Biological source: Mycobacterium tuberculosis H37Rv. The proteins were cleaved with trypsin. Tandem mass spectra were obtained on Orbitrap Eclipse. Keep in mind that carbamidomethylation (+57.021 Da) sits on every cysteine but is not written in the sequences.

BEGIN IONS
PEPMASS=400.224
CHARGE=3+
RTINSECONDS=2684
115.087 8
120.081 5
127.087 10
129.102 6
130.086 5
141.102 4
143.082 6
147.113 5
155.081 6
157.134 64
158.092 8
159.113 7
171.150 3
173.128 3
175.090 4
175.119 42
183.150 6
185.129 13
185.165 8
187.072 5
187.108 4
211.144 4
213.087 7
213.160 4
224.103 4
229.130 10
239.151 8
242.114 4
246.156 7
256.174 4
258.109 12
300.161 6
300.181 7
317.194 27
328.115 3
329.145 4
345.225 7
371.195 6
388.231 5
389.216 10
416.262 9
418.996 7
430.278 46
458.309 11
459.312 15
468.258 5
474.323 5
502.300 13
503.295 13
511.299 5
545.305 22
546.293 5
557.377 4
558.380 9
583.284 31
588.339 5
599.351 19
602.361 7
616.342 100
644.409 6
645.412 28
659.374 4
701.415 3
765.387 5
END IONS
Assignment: VRPDDLSVAAR
Reliability: 99%
Modifications: none | Elemental formula: C50H87N17O17 | Calculated monoisotopic mass: 1197.6466 Da | Cleavages seen: 8 of 10 | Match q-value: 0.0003 | Protein match: Uncharacterized protein (Rv2474c, I6X4D6) | Residues: 63-73 | Protein's organism: Mycobacterium tuberculosis | Observed mass: 1197.650 Da | Residues the ladder does not order: V1-R2, P3-D4
Identified fragments:
- b2-NH3 2+, 120.081
- y1-NH3, 158.092
- y1, 175.119
- y2-NH3, 229.130
- b2-NH3, 239.151
- y2, 246.156
- b2, 256.174
- y6-NH3 2+, 300.181
- y3, 317.194
- int(PDD), 328.115
- y4, 416.262
- b4, 468.258
- y5, 503.295
- b5, 583.284
- y6-NH3, 599.351
- b7-H2O, 765.387
Probably mixed in: GPSVLVAR, charge 2, m/z 399.75; its peaks: b2 155.081, b3 242.114, y3 345.225, y4 458.309, y5 557.377, y6 644.409